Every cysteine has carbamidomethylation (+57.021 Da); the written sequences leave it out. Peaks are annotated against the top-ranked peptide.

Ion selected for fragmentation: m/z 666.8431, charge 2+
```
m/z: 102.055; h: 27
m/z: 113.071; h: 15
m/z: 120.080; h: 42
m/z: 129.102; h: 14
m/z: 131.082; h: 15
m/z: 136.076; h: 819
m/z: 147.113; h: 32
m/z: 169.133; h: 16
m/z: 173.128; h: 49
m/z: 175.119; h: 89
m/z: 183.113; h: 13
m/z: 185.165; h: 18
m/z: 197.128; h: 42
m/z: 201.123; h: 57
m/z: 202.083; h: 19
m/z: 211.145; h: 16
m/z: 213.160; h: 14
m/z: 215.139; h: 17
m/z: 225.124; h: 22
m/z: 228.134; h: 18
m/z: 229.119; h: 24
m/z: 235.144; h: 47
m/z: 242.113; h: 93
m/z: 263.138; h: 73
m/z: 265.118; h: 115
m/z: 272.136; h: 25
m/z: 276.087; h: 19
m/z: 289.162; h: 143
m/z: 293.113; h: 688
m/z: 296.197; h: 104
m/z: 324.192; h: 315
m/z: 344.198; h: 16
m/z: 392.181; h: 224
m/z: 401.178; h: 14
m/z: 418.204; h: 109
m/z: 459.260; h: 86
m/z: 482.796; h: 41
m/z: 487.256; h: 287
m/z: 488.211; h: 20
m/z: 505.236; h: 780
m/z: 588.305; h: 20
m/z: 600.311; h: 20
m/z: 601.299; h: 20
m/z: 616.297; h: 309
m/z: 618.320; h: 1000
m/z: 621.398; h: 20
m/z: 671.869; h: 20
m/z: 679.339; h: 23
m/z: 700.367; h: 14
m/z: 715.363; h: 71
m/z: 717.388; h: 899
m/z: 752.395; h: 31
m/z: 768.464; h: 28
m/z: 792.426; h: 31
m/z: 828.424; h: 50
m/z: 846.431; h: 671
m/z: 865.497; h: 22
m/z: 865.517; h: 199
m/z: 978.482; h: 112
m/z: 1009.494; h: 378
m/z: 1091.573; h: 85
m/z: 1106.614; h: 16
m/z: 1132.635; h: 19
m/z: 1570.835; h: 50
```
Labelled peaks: {"y1": 175.12, "y2": 289.16, "y3": 418.20, "y4": 505.24, "y5": 618.32, "y6": 717.39, "y7": 846.43, "y8": 1009.49, "b2": 225.12, "b3": 324.19, "b4": 487.26, "b5": 616.30, "b6": 715.36, "y2-NH3": 272.14, "y3-NH3": 401.18, "y4-NH3": 488.21, "y5-H2O": 600.31, "y5-NH3": 601.30, "y6-NH3": 700.37, "y7-H2O": 828.42, "a2": 197.13, "a3": 296.20, "a4": 459.26, "a5": 588.31, "internal IS-CO": 173.13, "internal IS-H2O": 183.11, "internal LV-CO": 185.17, "internal IS": 201.12, "internal LV": 213.16, "internal EV": 229.12, "internal VY-CO": 235.14, "internal VY": 263.14, "internal YE-CO": 265.12, "internal YE": 293.11, "internal VYE": 392.18, "imm(E)": 102.06, "imm(Y)": 136.08}
First choice: (pyro)-QLVYEVISENR
Match probability: 0.99
Modified residues: cyclisation to pyroglutamate on the N-terminus
Elemental formula: C59H93N15O20
Calculated mass: 1331.6721 Da
Mass error: -0.4 ppm
Share of listed intensity explained: 88%
Cleavages seen: 9 of 10
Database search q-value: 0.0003
Measured neutral mass: 1331.672 Da
Order not fixed by the main ion series: Q1-L2

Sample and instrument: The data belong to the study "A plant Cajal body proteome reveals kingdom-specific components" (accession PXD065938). Organism: Nicotiana benthamiana. Recorded for this sample: material: leaf nuclear fractions and isolated Cajal bodies; extract: fluorescence-activated sorted nuclei and particles, crosslink reversed; method: label-free, Orbitrap Exploris 480, top20 HCD; pooled peak list. The protease used was trypsin. Multiply charged fragments may be listed at their singly charged m/z, since the data were charge-deconvoluted.